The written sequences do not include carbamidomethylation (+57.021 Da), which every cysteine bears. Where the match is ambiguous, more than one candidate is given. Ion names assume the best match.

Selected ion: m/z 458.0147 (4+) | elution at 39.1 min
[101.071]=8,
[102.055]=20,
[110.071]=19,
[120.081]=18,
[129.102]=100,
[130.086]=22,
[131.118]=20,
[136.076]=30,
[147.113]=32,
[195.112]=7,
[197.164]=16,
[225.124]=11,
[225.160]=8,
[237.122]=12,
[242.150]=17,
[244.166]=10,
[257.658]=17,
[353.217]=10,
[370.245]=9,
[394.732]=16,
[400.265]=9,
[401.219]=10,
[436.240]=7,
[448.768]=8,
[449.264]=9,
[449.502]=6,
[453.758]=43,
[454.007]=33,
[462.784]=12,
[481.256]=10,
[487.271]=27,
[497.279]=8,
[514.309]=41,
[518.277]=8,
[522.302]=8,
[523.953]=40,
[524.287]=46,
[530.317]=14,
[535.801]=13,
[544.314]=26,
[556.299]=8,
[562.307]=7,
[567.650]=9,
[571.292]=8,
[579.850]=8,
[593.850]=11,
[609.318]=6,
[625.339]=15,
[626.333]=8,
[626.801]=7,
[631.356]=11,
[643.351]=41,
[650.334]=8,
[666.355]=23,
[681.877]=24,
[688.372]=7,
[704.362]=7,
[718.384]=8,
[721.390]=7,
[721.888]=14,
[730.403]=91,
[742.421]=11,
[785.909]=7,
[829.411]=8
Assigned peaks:
147.113	y1
244.166	y2
400.265	y3
514.309	y4
257.658	y4^2+
643.351	y5
742.421	y6
631.356	y10^2+
681.877	y11^2+
730.403	y12^2+
487.271	y12^3+
567.650	y14^3+
370.245	b3
462.784	b8^2+
544.314	b9^2+
593.850	b10^2+
129.102	y1-H2O
130.086	y1-NH3
497.279	y4-NH3
625.339	y5-H2O
721.888	y12-NH3^2+
225.160	b2-NH3
353.217	b3-NH3
535.801	b9-NH3^2+
453.758	p-NH3^4+
242.150	internal LQ
718.384	internal PTVRTY
101.071	Imm-Q
102.055	Imm-E
136.076	Imm-Y
454.007	p-NH3^4+ iso1
Possible sequences:
1. KLQPTVRTYVENRPK | near certain
Calculated monoisotopic mass: 1828.0319 Da; Bond coverage: 11 of 14; Protein: Mitogen-activated protein kinase 8 (MAPK8, P45983); Position in protein: 251-265; Protein's organism: Homo sapiens; Neutral mass: 1828.030 Da; Order taken from the database: L2-Q3, V6-T8

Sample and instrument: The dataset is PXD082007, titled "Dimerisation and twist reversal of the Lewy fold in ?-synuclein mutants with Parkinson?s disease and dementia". The sample analysed here came from Homo sapiens. Enzyme used for proteolysis: trypsin. Fragmentation = HCD.